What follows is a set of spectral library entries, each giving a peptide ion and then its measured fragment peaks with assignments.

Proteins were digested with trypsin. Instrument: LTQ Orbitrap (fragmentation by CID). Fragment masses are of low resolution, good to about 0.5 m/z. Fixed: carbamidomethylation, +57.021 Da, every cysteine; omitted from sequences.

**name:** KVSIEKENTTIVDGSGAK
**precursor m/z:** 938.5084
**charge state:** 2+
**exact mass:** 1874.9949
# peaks
> 920.8 = 1.00
> 1457.8 = 0.98 b13
> 419.3 = 0.96 y5
> 874.8 = 0.85 y17++
> 1458.8 = 0.71 b13 13C
> 1191.6 = 0.60 y12
> 825.3 = 0.53 y16++
> 1319.8 = 0.49 y13
> 633.4 = 0.46 y7
> 865.7 = 0.41 b17++ or y17-H2O++
> 921.7 = 0.40
> 1243.7 = 0.40 b11
> 1342.8 = 0.36 b12
> 1062.5 = 0.36 y11
> 534.4 = 0.34 y6
> 1320.8 = 0.30 y13 13C
> 685.5 = 0.28 b6
> 847.5 = 0.28 y9
> 1448.7 = 0.27 y14
> 1192.7 = 0.25 y12 13C
> 1063.6 = 0.24 y11 13C
> 816.3 = 0.24
> 1244.7 = 0.24 b11 13C
> 746.5 = 0.20 y8
> 1173.6 = 0.20 y12-H2O
> 796.6 = 0.18 b7-H2O
> 1440.7 = 0.18 b13-NH3
> 557.5 = 0.17 b5
> 1439.7 = 0.17
> 848.6 = 0.17 y9 13C
> 976.2 = 0.17
> 1343.8 = 0.16 b12 13C
> 901.5 = 0.16
> 912.5 = 0.15
> 811.2 = 0.15
> 1225.6 = 0.14
> 1029.6 = 0.13 b9
> 1216.8 = 0.13
> 911.8 = 0.13
> 1130.7 = 0.12 b10
> 856.8 = 0.11
> 1449.6 = 0.11 y14 13C
> 1045.6 = 0.11 y11-NH3
> 686.5 = 0.10 b6 13C
> 420.4 = 0.10 y5 13C
> 929.7 = 0.10 parent-H2O++
> 814.6 = 0.10 b7
> 797.6 = 0.10
> 1301.8 = 0.10 y13-H2O
> 1302.9 = 0.10 y13-H2O 13C
> 1174.6 = 0.10
> 1459.8 = 0.09
> 1090.2 = 0.09
> 615.4 = 0.08 y7-H2O
> 975.4 = 0.08
> 1648.8 = 0.08 y16
> 866.6 = 0.08
> 539.5 = 0.08 b5-H2O
> 1230.7 = 0.08
> 1601.7 = 0.08
> 725.3 = 0.08
> 401.3 = 0.08 y5-H2O
> 634.5 = 0.08 y7 13C
> 1430.9 = 0.08 y14-H2O
Probability: 99%